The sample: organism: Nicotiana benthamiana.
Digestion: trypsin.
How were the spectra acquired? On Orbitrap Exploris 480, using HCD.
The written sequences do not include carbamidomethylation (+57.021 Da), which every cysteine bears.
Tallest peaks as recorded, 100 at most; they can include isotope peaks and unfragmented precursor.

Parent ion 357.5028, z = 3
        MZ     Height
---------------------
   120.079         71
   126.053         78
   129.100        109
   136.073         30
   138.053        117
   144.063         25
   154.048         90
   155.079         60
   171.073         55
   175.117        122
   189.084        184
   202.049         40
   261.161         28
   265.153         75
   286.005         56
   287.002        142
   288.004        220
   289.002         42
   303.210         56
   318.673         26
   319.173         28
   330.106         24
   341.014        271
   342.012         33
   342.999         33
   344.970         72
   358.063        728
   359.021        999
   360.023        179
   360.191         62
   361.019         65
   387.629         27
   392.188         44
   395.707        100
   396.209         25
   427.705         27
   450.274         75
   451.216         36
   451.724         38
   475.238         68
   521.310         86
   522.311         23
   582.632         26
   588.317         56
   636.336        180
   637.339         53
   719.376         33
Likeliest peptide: SEAM(+15.99)DAFKR (0.99)
PTMs: oxidation on M4
Calculated monoisotopic mass: 1069.4862 Da
Explained intensity: 24%
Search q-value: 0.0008
Neutral mass: 1069.487 Da
Order not shown by the fragments: S1-E2
Peak annotations:
* 175.117 = y1+
* 303.210 = y2+
* 450.274 = y3+
* 521.310 = y4+
* 261.161 = y4++
* 636.336 = y5+
* 318.673 = y5++
* 392.188 = y6++
* 427.705 = y7++
* 719.376 = y6-CH4SO+
* 360.191 = y6-CH4SO++
* 395.707 = y7-CH4SO++
* 189.084 = a2+
* 120.079 = imm(F)
* 396.209 = y7-CH4SO++ 13C
* 522.311 = y4+ 13C
* 637.339 = y5+ 13C